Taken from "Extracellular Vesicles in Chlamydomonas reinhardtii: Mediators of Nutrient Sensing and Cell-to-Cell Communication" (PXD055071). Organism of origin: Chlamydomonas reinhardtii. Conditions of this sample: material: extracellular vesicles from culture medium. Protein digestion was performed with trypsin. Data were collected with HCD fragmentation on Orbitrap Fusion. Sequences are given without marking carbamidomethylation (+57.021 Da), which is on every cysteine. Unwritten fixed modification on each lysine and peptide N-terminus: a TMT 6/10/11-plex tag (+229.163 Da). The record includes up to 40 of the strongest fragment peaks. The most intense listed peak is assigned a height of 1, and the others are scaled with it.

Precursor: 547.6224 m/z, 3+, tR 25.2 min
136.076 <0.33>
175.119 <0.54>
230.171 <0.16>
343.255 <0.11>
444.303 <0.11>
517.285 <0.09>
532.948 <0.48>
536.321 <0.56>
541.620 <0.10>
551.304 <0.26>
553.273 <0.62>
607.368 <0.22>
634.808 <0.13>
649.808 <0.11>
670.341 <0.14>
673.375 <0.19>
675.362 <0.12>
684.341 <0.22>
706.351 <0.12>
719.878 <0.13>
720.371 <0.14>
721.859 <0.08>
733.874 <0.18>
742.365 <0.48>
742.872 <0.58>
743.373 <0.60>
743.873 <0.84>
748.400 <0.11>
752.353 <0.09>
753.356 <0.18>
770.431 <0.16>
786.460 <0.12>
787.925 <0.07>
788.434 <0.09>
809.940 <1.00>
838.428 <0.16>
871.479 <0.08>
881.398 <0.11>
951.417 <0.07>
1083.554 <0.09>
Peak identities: 136.076 -> imm Y, 175.119 -> y1, 230.171 -> whole tag, 343.255 -> b1, 444.303 -> b2, 536.321 -> y4, 541.620 -> precursor-H2O+++, 607.368 -> b3, 649.808 -> y10++, 753.356 -> y6-NH3, 770.431 -> b4, 871.479 -> b5
Best candidate: LTYYTPDYVVR plus a sodium ion in place of a proton (+21.982 Da), site not determined [90%]
Protein's organism: Chlamydomonas reinhardtii; Neutral mass: 1639.845 Da